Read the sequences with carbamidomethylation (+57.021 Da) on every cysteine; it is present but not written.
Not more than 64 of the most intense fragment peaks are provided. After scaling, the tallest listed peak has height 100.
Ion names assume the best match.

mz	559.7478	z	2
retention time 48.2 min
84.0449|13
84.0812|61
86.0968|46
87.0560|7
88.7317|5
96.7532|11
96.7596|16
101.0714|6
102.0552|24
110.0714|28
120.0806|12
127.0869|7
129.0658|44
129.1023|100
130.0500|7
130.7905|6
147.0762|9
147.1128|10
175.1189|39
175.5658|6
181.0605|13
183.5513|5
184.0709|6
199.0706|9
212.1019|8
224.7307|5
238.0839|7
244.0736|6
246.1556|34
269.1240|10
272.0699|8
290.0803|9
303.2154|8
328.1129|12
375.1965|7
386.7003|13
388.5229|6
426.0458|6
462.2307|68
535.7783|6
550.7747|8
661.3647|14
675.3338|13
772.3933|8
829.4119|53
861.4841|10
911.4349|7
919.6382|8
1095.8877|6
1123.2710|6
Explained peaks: 175.1189: y(1) +R, 246.1556: y(2) +A, 375.1965: y(3) +E, 462.2307: y(4) +S, 675.3338: y(6) +NV, 772.3933: y(7) +P, 386.7003: y(7) 2+, 829.4119: y(8) +G, 290.0803: b(2) +EC, 272.0699: b(2)-H2O, 102.0552: a(1), 269.1240: int GPN, 84.0449: imm. E-H2O, 87.0560: imm. N
Interpretation: ECGPNVSEAR 99%
Chemical formula: C43H71N15O18S; Theoretical neutral mass: 1117.4822 Da; Precursor error: -1.0 ppm; Backbone bonds with an ion: 7 of 9; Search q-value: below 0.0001; From protein: 1-phosphatidylinositol 4,5-bisphosphate phosphodiesterase (TRIADDRAFT_61894, B3SC97); Residues: 54-63; Order taken from the database: E1-C2, N5-V6

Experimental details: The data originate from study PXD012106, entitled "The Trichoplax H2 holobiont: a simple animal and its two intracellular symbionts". The sample material stems from Trichoplax sp. H2. The sample: material: whole animals. The protease here was trypsin. Measured on Q Exactive (HCD).